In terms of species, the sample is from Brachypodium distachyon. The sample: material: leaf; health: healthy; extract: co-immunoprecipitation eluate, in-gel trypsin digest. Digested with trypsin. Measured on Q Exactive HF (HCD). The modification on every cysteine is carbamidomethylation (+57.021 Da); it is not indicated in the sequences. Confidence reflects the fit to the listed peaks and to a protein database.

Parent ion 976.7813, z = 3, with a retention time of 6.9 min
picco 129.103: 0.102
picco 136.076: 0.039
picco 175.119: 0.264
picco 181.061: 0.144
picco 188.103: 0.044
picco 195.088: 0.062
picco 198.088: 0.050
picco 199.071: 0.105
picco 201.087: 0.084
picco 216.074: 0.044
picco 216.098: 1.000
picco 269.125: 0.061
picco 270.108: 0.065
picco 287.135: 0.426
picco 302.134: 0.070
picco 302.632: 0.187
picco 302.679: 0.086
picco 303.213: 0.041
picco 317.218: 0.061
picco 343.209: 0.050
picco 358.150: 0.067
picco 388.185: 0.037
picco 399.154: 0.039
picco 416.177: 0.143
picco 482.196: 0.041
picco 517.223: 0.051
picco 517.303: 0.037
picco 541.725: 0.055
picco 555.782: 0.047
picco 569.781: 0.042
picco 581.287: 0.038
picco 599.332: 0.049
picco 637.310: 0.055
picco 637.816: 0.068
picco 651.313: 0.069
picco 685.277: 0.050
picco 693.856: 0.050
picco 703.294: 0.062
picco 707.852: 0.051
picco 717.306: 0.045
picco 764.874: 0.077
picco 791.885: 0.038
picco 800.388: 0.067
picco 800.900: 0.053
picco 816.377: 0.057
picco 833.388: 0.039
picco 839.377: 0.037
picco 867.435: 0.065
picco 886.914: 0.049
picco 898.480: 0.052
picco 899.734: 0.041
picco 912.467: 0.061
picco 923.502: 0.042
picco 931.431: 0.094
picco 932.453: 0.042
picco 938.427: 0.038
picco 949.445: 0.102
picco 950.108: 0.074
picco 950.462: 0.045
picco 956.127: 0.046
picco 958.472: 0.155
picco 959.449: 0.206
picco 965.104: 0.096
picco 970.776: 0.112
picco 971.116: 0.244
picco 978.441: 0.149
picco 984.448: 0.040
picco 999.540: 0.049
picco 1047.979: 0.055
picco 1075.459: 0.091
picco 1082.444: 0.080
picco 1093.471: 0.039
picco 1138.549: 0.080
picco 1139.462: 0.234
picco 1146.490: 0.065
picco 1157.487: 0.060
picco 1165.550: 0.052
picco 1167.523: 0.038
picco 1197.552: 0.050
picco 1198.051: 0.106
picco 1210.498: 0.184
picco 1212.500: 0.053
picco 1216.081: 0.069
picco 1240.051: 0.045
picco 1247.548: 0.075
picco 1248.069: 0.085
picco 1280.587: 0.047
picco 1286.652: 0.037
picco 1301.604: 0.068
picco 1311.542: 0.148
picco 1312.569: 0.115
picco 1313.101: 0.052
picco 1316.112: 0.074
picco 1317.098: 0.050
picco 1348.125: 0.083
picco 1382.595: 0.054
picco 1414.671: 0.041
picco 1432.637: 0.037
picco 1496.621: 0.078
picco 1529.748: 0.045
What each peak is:
136.076 immonium Y
175.119 y1
188.103 a2
195.088 int(GH)
198.088 b2-H2O
199.071 b2-NH3
201.087 int(AE)
216.098 b2
269.125 b3-H2O
270.108 b3-NH3
287.135 b3
302.134 int(AET)
303.213 y2
358.150 int(GHY)
388.185 a4
399.154 b4-NH3
416.177 b4
517.223 b5
541.725 y8-H2O^2+
569.781 b11^2+
581.287 y4
651.313 b12^2+
685.277 b7-H2O
703.294 b7
707.852 b13^2+
764.874 b14^2+
791.885 b15-NH3^2+
800.388 b15^2+
816.377 b8
839.377 y6
970.776 parent-H2O^3+
971.116 parent-NH3^3+
984.448 b10-NH3
1047.979 y18-H2O^2+
1082.444 y8-H2O
1093.471 y9-CH4SO
1138.549 b11
1139.462 y9-H2O
1157.487 y9
1197.552 y21-H2O^2+
1198.051 y21-NH3^2+
1210.498 y10-H2O
1240.051 b23^2+
1248.069 y22-H2O^2+
1301.604 b12
1311.542 y11-H2O
1313.101 y23-NH3^2+
1348.125 y24-H2O^2+
1382.595 y12-H2O
1414.671 b13
1496.621 y13-H2O
Matches:
#1 SQAETGEIKGHYLNATAGTCEEMM(ox)KR, 50%
#2 SQAETGEIKGHYLNATAGTCEEM(ox)MKR, 50%
The doubt is over which residue is modified.